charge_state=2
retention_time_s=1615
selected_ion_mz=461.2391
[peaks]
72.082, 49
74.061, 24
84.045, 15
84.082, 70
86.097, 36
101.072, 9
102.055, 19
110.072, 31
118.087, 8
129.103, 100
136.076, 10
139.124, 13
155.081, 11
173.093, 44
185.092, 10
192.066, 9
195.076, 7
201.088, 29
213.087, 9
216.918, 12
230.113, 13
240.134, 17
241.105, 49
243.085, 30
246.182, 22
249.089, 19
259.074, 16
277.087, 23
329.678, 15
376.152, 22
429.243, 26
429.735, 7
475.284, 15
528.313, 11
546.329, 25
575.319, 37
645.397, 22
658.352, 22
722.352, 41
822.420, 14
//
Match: M[+15.9949]EVATQKV
Confidence in the match: 99%
PTMs: oxidation on M1 | Molecular formula: C38H68N10O14S | Theoretical neutral mass: 920.4637 Da | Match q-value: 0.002 | Residues the ladder does not order: M1-E2, T5-Q6
Fragment assignments: V immonium = 72.082; T immonium = 74.061; E-H2O immonium = 84.045; K-NH3 immonium = 84.082; Q immonium = 101.072; E immonium = 102.055; y1 = 118.087; b2-CH4SO = 213.087; y2 = 246.182; a2 = 249.089; b2-H2O = 259.074; b2 = 277.087; b3 = 376.152; precursor-CH4SO++ = 429.243; y4 = 475.284; y5-H2O = 528.313; y5 = 546.329; y6 = 645.397

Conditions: Biological source: Homo sapiens. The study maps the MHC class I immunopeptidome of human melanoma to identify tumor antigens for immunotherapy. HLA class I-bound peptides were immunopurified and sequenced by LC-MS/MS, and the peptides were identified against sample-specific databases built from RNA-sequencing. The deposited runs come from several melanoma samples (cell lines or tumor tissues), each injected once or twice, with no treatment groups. Recorded for this sample: extract: MHC class I immunoprecipitated peptides. The samples were not digested with a protease. Mass spectrometer used: orbitrap.